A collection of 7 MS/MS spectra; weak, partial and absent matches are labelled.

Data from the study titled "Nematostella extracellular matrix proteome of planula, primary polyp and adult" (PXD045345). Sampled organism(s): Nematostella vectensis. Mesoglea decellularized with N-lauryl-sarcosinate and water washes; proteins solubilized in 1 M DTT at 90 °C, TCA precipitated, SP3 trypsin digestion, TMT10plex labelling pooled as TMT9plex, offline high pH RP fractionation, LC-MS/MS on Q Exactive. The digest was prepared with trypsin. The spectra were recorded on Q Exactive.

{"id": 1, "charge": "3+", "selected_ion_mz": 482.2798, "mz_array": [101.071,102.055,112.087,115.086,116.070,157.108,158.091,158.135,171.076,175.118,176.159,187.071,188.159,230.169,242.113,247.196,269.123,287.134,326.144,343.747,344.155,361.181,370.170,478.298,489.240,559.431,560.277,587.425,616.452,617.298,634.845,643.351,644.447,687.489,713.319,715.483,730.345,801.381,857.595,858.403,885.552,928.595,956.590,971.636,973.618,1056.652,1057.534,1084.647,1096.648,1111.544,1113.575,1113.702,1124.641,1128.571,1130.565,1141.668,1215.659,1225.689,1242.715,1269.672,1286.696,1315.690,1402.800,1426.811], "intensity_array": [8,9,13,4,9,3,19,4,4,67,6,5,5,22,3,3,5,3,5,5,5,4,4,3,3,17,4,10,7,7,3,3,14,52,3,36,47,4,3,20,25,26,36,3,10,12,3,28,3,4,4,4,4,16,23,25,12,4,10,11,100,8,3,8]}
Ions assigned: none
Peptide: no peptide assigned

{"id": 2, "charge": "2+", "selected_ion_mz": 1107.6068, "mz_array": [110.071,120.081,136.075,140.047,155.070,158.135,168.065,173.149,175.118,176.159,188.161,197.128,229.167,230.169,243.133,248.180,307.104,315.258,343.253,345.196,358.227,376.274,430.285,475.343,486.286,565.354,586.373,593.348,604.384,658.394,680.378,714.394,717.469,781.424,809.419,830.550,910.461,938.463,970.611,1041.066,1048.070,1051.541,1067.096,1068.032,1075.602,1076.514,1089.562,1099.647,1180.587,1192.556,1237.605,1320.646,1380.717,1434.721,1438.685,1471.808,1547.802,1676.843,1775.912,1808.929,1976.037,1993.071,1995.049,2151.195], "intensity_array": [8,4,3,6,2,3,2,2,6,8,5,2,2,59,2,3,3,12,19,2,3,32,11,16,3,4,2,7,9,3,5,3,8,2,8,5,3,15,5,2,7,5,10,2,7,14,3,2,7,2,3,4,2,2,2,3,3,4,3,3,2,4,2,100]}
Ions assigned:
  376.274 y1
  475.343 y2
  604.384 y3
  717.469 y4
  830.550 y5
  343.253 b1
  430.285 b2
  593.348 b3
  680.378 b4
  809.419 b5
  938.463 b6
  1051.541 b7
  1180.587 b8
  1237.605 b9
  586.373 y3-H2O
  970.611 y7-CH4SO
  1099.647 y8-CH4SO
  1320.646 b10-CH4SO
  315.258 a1
  565.354 a3
  781.424 a5
  1075.602 precursor-CH4SO²⁺
  136.075 imm Y
  230.169 intact tag
Peptide: (+229.16)-LSYSEELEGM(+15.99)ILEVK(+229.16)
Confidence in the match: secure

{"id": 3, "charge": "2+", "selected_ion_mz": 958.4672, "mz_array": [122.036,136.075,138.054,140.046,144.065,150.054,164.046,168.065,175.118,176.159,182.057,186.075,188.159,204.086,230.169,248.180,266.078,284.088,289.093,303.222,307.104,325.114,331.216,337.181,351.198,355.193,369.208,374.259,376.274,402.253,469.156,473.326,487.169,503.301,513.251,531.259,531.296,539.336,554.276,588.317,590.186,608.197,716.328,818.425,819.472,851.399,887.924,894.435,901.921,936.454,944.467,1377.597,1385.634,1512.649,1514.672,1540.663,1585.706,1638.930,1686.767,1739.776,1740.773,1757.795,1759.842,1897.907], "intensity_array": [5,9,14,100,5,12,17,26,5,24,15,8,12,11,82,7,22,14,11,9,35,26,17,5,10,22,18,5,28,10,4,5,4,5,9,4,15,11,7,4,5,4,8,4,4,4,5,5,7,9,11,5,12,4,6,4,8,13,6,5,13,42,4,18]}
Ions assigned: none
Peptide: unknown

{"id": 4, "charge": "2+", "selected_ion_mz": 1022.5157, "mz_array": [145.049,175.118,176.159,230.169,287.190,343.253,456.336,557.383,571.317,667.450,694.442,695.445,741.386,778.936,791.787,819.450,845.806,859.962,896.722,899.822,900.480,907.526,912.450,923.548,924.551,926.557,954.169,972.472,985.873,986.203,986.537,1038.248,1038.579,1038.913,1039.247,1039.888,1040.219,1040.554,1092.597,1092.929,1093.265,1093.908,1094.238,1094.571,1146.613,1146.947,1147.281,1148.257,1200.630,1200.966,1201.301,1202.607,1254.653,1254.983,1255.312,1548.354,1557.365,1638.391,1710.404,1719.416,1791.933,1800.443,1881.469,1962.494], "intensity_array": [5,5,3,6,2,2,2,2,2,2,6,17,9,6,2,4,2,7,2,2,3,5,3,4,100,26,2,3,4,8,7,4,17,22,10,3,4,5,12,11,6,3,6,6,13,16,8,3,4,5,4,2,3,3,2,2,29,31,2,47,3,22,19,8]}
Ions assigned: none
Peptide: no reliable match

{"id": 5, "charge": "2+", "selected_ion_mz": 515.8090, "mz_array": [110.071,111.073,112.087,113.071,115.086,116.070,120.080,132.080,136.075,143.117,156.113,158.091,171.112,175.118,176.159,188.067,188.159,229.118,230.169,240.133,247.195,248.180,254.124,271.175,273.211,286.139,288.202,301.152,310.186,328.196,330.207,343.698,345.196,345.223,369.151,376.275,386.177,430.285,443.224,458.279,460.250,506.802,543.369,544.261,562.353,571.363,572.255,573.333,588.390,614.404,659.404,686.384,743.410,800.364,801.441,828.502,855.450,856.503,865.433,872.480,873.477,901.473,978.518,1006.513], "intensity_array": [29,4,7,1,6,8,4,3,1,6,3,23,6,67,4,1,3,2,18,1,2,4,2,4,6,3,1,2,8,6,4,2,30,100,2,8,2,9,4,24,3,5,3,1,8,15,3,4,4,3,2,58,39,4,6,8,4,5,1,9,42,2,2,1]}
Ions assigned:
  175.118 y1
  288.202 y2
  345.223 y3
  460.250 y4
  573.333 y5
  345.196 b1
  458.279 b2
  571.363 b3
  686.384 b4
  743.410 b5
  158.091 y1-NH3
  271.175 y2-NH3
  328.196 y3-NH3
  443.224 y4-NH3
  430.285 a2
  543.369 a3
  506.802 precursor-H2O²⁺
  143.117 GL-CO internal
  171.112 GL internal
  229.118 LD internal
  286.139 LDG internal
  112.087 imm R-NH3
  230.169 intact tag
Peptide: (+229.16)-DLLDGLR
Confidence in the match: uncertain
Other candidates: (+229.16)-DILDGLR - outside chance
Leucine and isoleucine cannot be told apart here.

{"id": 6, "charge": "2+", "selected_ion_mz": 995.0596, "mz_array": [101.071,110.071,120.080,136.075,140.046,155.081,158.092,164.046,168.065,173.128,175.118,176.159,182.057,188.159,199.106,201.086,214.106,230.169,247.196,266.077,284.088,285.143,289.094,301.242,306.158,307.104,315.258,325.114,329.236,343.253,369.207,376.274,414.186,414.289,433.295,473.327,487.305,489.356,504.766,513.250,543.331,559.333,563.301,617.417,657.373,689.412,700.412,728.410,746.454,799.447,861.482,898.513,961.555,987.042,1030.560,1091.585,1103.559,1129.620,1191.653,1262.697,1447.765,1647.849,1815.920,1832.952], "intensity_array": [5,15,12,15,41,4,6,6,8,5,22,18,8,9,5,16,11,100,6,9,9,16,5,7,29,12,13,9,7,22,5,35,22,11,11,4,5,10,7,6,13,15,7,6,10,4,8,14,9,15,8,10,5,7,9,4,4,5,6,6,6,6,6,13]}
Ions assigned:
  376.274 y1
  489.356 y2
  617.417 y3
  746.454 y4
  861.482 y5
  1091.585 y7
  343.253 b1
  414.289 b2
  543.331 b3
  657.373 b4
  728.410 b5
  799.447 b6
  898.513 b7
  315.258 a1
  700.412 a5
  101.071 imm Q
  230.169 intact tag
Peptide: (+229.16)-IAENAAVMVDEQLK(+229.16)
Confidence in the match: secure

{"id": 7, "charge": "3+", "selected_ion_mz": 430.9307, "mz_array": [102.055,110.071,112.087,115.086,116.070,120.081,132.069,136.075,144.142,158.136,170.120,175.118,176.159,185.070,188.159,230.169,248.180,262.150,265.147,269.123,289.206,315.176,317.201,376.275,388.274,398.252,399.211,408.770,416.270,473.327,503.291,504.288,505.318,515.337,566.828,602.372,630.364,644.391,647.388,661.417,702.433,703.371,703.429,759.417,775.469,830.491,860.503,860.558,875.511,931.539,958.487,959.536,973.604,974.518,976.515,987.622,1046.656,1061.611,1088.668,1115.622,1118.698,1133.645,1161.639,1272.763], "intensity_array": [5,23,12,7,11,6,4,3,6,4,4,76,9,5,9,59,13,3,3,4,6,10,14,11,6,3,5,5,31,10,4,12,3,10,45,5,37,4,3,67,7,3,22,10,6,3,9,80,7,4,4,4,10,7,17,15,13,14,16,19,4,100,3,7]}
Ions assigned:
  175.118 y1
  661.417 y3
  875.511 y5
  317.201 b1
  416.270 b2
  515.337 b3
  630.364 b4
  987.622 b5
  644.391 y3-NH3
  759.417 y4-NH3
  289.206 a1
  388.274 a2
  602.372 a4
  102.055 imm E
  112.087 imm R-NH3
  230.169 intact tag
Peptide: (+229.16)-SVVDK(+229.16)ER
Confidence in the match: probable